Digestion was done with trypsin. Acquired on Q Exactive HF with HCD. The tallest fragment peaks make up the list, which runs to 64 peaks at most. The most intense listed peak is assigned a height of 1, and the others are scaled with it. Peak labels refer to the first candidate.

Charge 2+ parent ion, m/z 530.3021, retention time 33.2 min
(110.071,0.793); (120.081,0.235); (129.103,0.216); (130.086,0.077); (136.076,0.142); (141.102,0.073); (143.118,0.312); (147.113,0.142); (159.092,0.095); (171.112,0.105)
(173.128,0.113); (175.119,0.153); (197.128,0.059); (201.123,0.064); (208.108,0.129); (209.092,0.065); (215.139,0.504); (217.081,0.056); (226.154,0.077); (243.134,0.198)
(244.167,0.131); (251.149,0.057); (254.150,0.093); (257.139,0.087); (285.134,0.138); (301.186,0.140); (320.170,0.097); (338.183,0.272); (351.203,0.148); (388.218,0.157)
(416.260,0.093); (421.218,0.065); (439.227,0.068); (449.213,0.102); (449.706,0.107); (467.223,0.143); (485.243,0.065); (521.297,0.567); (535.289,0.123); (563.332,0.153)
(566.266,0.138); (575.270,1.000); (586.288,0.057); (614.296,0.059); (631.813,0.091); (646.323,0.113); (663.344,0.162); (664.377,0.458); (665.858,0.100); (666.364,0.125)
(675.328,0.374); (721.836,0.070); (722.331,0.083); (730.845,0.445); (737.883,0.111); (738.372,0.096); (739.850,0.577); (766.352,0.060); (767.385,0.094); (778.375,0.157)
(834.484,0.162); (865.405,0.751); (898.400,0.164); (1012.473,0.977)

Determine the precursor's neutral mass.
A neutral mass of 1058.590 Da follows from (m/z − 1.00728) × 2.

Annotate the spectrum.
F immonium = 120.081, y1 = 175.119, b2-18 = 208.108, b2-17 = 209.092, y4 = 416.260, prec-18^2 = 521.297, y5 = 563.332, y6 = 664.377, y8 = 834.484

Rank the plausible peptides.
QPGITFAVAR
Confidence: very strong, 99%
Apparently also in the isolation window: IESIHFSDQFSGPK (3+), giving y1 = 147.113, b2 = 243.134, y2 = 244.167, y3 = 301.186, y4 = 388.218, y5 = 535.289, y6 = 663.344, y7 = 778.375, y8 = 865.405, y9 = 1012.473